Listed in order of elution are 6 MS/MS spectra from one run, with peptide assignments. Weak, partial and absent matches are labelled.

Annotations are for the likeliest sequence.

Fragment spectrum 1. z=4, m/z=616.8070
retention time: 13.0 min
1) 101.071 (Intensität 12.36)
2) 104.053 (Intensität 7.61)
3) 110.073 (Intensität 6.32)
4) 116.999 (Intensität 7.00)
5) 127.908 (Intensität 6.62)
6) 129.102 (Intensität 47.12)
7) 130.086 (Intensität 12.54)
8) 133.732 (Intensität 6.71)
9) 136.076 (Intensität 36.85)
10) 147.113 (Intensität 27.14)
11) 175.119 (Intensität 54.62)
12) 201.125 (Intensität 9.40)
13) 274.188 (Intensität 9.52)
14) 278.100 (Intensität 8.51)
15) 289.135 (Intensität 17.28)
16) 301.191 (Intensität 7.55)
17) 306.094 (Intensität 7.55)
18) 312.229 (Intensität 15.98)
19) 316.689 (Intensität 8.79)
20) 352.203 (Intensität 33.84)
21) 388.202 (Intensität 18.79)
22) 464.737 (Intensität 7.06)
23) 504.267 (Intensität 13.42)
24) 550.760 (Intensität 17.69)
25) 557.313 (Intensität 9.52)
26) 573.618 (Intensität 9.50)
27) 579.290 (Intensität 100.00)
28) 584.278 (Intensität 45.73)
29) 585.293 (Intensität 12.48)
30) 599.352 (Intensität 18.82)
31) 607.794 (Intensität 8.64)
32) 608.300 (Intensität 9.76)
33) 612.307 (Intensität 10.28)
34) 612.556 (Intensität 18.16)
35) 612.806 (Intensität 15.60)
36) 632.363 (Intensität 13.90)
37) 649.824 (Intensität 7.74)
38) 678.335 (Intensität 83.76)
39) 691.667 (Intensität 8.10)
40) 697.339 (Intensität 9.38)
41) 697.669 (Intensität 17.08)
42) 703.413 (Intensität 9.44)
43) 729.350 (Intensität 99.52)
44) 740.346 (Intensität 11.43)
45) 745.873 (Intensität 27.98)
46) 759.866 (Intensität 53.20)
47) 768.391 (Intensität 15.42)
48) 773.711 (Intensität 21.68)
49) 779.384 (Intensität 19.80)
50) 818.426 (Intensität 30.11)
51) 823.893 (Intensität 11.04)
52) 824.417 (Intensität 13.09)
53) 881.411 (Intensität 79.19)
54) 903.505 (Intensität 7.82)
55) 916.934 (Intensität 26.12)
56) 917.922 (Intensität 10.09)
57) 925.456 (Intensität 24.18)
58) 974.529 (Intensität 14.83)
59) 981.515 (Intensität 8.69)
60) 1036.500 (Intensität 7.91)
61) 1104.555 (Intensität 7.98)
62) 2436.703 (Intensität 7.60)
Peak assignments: imm. Q 101.071, y1-H2O 129.102, y1-NH3 130.086, imm. Y 136.076, y1 147.113, b2 201.125, y5 2+ 316.689, y6 2+ 352.203, y8-H2O 2+ 464.737, y4 504.267, b5 557.313, y15 3+ 579.290, y11 2+ 612.307, parent-NH3 4+ 612.556, b11-NH3 2+ 612.806, y5 632.363, b12 2+ 649.824, b13 2+ 678.335, b19 3+ 697.339, b19 3+ isotope 697.669, b7 729.350, b14 2+ 759.866, y7 818.426, b15 2+ 823.893, b8-H2O 824.417, b16 2+ 881.411, b17 2+ 916.934, b9-NH3 981.515, b19-H2O 2+ 1036.500
ID: ISRAEGDLRENGGYQDAKEVEK - 99%
PTMs: none
Theoretical neutral mass: 2463.1990 Da
Mass error: -0.0 ppm
Observed mass: 2463.199 Da
Stretches of unproven order: I1-S2, R3-E5, G6-D7, L8-N11, V20-E21

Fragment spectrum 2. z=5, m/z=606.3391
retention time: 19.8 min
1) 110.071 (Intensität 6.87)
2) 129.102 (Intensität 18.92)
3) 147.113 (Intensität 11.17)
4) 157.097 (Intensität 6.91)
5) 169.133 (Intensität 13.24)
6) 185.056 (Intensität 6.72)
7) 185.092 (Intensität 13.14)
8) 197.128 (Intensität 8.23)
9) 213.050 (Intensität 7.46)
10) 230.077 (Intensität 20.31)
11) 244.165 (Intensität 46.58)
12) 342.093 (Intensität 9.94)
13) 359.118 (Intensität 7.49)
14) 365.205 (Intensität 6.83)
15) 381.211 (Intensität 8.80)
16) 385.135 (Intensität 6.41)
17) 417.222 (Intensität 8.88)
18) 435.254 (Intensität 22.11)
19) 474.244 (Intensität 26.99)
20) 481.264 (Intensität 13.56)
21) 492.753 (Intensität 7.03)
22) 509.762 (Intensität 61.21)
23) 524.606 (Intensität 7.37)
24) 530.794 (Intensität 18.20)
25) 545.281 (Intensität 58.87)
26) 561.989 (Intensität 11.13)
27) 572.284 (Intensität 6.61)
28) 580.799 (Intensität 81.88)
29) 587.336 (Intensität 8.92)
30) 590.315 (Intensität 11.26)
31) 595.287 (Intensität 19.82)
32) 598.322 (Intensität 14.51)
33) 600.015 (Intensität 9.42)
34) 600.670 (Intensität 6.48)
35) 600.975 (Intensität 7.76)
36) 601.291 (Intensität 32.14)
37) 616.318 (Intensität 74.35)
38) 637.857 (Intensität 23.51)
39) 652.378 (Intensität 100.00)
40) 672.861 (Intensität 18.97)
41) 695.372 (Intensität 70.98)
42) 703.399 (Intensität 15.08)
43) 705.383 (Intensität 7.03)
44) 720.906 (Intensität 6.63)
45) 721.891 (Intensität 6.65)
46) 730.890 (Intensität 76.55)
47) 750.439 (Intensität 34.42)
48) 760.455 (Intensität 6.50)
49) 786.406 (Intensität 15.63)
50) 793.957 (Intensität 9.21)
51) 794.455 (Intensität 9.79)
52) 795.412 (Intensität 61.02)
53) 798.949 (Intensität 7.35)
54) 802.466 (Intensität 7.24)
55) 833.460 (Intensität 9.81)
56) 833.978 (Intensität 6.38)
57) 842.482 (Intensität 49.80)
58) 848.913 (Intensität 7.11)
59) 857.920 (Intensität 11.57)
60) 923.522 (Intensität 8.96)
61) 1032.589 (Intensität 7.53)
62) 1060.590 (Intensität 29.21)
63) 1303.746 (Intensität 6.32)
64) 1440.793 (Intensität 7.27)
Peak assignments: imm. H 110.071, y1-H2O 129.102, y1 147.113, PS-CO internal 157.097, PV-CO internal 169.133, PS internal 185.092, PV internal 197.128, y2 244.165, b3 365.205, PSPV internal 381.211, b8 2+ 417.222, y13 3+ 435.254, b9 2+ 474.244, b15 3+ 481.264, b10 2+ 509.762, b11 2+ 545.281, y17 3+ 561.989, b12-NH3 2+ 572.284, b12 2+ 580.799, b13 2+ 616.318, y13 2+ 652.378, b14 2+ 672.861, b7 705.383, y15 2+ 750.439, y16 2+ 793.957, y16 2+ isotope 794.455, y17 2+ 842.482, y22-NH3 2+ 1032.589, y13 1303.746
ID: RHAPATAQNAAAAIPSPVPATRPAQAPAVPK - 90%
PTMs: none
Theoretical neutral mass: 3026.6526 Da
Mass error: +2.1 ppm
Observed mass: 3026.659 Da
Stretches of unproven order: R1-A3, P4-A7, P17-V18, P19-V29

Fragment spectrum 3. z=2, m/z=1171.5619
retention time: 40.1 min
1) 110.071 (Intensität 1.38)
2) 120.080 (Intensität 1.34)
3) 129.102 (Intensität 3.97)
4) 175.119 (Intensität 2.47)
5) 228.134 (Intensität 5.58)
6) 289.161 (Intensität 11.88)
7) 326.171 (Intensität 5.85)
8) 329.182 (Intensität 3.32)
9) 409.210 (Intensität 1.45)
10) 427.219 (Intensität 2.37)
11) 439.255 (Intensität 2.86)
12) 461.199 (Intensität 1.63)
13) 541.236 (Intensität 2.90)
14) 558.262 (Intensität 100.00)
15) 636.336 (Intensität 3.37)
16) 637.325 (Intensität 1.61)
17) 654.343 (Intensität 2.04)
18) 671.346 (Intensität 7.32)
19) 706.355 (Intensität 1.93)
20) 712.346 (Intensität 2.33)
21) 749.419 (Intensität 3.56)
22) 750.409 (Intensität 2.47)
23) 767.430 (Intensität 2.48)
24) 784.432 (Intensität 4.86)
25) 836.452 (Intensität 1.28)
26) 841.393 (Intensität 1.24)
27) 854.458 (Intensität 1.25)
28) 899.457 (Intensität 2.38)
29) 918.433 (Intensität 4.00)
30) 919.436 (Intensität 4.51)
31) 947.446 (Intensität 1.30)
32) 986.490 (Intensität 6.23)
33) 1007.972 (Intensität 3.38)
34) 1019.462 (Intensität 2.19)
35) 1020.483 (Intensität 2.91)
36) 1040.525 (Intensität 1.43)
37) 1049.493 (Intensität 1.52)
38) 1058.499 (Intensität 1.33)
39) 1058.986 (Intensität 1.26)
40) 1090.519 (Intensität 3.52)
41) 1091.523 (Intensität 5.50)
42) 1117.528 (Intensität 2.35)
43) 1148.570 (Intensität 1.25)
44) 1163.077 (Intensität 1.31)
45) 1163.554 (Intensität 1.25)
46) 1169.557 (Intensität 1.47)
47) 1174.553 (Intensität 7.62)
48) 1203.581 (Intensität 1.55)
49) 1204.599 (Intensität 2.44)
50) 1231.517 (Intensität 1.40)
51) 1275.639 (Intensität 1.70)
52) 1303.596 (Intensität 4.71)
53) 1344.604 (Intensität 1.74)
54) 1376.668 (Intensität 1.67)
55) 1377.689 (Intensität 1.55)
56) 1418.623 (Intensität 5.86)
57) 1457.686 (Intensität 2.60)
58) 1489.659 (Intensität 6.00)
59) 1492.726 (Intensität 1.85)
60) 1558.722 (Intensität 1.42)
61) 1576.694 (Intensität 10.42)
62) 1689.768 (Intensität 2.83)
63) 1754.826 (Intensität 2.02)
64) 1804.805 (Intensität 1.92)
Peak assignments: none
ID: no reliable match
Observed mass: 2341.109 Da
Several fragments fit a peptide of similar m/z: LDTPLDLSADEGMSDLIPGDNR, 2+, precursor 1172.55. Ions: y1 175.119, y2 289.161, b4 427.219, y5 558.262, y6 671.346, y7 784.432, y8 899.457, y9 986.490, y10 1117.528, y11 1174.553, y12 1303.596, y13 1418.623, y14 1489.659, y15 1576.694, y16 1689.768, y17 1804.805

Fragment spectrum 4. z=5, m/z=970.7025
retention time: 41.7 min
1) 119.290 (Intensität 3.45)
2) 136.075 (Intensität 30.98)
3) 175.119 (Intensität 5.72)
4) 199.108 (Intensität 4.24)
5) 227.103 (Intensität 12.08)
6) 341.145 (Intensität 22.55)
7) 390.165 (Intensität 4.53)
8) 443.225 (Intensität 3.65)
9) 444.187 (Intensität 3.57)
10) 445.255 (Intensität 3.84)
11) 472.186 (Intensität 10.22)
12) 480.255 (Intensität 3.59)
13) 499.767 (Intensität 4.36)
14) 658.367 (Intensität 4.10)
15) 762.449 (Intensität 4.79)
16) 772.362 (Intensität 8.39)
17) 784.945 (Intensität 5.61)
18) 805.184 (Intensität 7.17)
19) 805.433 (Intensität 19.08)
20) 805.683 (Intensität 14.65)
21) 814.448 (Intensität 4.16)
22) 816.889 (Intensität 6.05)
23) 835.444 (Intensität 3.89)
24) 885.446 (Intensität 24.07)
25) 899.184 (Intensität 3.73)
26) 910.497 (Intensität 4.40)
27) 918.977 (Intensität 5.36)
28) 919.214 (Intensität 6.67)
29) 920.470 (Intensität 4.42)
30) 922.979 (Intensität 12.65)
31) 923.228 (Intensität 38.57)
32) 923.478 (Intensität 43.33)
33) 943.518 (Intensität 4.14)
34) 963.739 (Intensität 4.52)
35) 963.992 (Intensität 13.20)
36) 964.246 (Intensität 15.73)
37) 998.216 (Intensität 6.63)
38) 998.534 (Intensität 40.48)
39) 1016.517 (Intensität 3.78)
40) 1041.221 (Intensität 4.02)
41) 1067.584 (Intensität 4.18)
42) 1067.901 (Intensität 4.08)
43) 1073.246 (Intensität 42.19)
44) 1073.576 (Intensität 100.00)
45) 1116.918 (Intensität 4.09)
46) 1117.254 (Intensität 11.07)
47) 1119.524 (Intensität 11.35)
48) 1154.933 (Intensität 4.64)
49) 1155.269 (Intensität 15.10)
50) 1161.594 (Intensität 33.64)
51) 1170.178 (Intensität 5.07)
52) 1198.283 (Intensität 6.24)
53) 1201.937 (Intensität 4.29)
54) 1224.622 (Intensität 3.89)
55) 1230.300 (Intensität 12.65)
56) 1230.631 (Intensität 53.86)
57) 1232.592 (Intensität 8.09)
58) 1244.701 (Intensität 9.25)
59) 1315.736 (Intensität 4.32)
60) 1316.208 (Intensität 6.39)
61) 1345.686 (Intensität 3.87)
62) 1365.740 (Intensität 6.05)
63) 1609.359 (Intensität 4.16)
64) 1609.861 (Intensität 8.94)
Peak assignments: none
ID: unassigned
Observed mass: 4848.476 Da

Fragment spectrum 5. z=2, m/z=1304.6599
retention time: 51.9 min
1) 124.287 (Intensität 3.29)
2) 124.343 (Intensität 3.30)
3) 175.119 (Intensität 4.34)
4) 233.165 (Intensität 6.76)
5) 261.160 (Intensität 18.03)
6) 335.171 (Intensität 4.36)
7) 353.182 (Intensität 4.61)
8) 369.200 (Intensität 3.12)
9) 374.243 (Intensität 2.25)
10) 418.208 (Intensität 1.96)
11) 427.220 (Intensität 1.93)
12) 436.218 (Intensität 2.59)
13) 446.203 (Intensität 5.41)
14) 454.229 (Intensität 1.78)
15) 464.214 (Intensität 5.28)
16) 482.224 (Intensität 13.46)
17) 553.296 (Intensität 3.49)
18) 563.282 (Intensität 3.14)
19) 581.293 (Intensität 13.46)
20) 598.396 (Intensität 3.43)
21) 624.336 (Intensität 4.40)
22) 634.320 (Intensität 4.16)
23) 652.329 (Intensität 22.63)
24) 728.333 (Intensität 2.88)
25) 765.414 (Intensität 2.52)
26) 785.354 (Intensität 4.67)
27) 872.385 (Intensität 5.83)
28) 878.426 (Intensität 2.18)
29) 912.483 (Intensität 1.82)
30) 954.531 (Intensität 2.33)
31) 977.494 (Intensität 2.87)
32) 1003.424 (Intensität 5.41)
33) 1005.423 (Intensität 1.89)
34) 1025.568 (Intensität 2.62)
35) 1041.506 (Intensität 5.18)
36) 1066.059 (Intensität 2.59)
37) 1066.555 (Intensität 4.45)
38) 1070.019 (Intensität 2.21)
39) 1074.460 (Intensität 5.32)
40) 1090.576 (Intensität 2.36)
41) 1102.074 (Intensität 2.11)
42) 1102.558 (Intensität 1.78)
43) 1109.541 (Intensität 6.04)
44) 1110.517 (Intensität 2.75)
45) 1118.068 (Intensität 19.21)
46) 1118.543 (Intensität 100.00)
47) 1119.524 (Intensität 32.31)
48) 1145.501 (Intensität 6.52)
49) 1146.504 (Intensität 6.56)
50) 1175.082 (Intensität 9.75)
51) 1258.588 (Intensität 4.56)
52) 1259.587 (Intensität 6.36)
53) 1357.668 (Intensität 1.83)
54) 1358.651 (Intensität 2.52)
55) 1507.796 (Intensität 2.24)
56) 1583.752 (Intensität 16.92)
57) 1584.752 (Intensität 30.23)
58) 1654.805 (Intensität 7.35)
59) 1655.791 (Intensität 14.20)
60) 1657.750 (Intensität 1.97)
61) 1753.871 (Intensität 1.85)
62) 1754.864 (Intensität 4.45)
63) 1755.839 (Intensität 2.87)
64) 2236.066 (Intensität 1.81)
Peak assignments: y1 175.119, a2 233.165, b2 261.160, PGPT internal 353.182, y3 369.200, b3 374.243, PTEV internal 427.220, PGPTE internal 482.224, PGPTEV internal 581.293, y6 728.333, y7 785.354, y8 872.385, b9 954.531, y9 1003.424, b10 1025.568, y10 1074.460, y11 1145.501, y11 isotope 1146.504, y12 1258.588, y12 isotope 1259.587, y13 1357.668, y15 1583.752, y15 isotope 1584.752, y17 1753.871
ID: LFIPGPTEVAPEVLAAMSGPMMGHR - 99%
PTMs: none
Theoretical neutral mass: 2607.3012 Da
Mass error: +1.6 ppm
Observed mass: 2607.305 Da
Stretches of unproven order: L1-F2, P4-E8, P11-E12, P20-M22, G23-H24

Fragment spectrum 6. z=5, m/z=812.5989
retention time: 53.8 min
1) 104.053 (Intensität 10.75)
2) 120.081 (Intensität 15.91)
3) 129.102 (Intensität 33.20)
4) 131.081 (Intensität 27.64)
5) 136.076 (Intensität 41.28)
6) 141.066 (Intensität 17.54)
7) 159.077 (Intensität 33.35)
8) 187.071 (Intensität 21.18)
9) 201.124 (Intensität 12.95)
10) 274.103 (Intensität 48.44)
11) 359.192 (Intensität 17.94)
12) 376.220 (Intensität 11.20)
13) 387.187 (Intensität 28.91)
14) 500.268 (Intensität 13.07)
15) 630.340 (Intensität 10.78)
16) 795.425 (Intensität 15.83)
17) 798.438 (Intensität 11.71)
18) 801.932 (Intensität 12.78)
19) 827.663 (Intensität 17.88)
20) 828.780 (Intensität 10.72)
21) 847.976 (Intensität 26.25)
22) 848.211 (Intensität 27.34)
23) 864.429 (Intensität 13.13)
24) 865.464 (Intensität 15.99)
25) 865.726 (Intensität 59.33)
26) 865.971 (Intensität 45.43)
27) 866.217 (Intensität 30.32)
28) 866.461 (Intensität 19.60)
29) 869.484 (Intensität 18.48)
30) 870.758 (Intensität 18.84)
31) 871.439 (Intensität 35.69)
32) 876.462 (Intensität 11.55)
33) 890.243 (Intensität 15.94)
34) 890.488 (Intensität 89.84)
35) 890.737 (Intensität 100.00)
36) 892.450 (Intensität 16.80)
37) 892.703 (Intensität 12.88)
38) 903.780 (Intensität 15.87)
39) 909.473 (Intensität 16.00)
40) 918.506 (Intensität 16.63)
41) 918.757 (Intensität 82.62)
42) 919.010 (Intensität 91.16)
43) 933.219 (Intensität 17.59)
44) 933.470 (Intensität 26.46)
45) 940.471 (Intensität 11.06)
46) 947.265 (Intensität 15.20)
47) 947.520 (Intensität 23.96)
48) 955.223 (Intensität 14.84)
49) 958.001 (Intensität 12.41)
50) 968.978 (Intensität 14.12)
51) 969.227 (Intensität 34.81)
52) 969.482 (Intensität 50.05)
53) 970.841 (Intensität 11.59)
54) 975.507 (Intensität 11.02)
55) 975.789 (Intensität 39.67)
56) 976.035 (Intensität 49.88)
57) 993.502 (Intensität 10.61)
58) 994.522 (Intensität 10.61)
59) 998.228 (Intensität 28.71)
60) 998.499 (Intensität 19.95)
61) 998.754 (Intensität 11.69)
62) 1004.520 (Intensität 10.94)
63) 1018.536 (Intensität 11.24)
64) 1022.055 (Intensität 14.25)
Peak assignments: imm. M 104.053, imm. F 120.081, y1-H2O 129.102, imm. Y 136.076, a2 159.077, b2 187.071, y22 3+ 870.758, y23 3+ 903.780
ID: ADGSYIFHFVNVVDDIEMKMTHVIRGEDHIMNTPK - 50% or none of these - 50%
Observed mass: 4057.958 Da
Further peaks fit a co-eluting peptide: SADIIVAAIGRPAFVTADFVKDGAVVVDVGINRVEDASAK, 5+, precursor 812.04. Ions: b3 274.103, y4 376.220, b4 387.187, b5 500.268

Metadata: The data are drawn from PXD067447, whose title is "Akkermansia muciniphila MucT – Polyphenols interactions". The sample is from Akkermansia muciniphila ATCC BAA-835. Conditions of this sample: strain: MucT (ATCC BAA-835); material: cells; medium: basal medium; treatment: vehicle control; time: 21 h. Protein digestion was performed with trypsin. Data were collected with HCD fragmentation on Orbitrap Exploris 480.